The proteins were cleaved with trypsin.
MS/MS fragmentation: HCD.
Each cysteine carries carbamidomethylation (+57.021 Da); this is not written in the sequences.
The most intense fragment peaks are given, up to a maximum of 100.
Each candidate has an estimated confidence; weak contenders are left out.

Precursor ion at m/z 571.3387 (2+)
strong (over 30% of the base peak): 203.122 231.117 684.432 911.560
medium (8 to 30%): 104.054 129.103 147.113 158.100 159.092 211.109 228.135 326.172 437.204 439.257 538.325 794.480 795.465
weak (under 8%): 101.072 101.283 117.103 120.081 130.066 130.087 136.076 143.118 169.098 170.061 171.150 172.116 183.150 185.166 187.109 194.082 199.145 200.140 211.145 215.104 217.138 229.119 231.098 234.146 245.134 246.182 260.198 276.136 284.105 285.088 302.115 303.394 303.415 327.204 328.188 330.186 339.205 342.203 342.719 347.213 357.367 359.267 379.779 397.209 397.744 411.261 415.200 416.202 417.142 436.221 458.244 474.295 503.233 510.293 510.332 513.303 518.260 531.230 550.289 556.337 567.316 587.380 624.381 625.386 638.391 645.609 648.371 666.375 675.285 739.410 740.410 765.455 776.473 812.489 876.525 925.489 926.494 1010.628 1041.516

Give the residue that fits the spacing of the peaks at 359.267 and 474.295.
It works out to 115.028, which fits aspartate (D) (residue mass 115.027).

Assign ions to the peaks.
{"147.113": "y1+ +K", "246.182": "y2+ +V", "359.267": "y3+ +L", "474.295": "y4+ +D", "587.380": "y5+ +L", "684.432": "y6+ +P", "342.719": "y6++", "812.489": "y7+ +Q", "911.560": "y8+ +V", "1010.628": "y9+ +V", "231.117": "b2+ +MV", "330.186": "b3+ +V", "458.244": "b4+ +Q", "129.103": "y1-H2O+", "130.087": "y1-NH3+", "794.480": "y7-H2O+", "795.465": "y7-NH3+", "397.744": "y7-H2O++", "203.122": "a2+", "171.150": "VV-CO internal", "183.150": "PL-CO internal", "199.145": "VV internal", "200.140": "VQ-CO internal", "211.145": "PL internal", "228.135": "VQ internal", "229.119": "LD internal", "326.172": "PLD internal", "327.204": "VVQ internal", "328.188": "DLV internal", "339.205": "QPL internal", "342.203": "LDL internal", "439.257": "PLDL internal", "538.325": "PLDLV internal", "101.072": "imm. Q", "104.054": "imm. M"}

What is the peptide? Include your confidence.
1. MVVQPLDLVK - 99%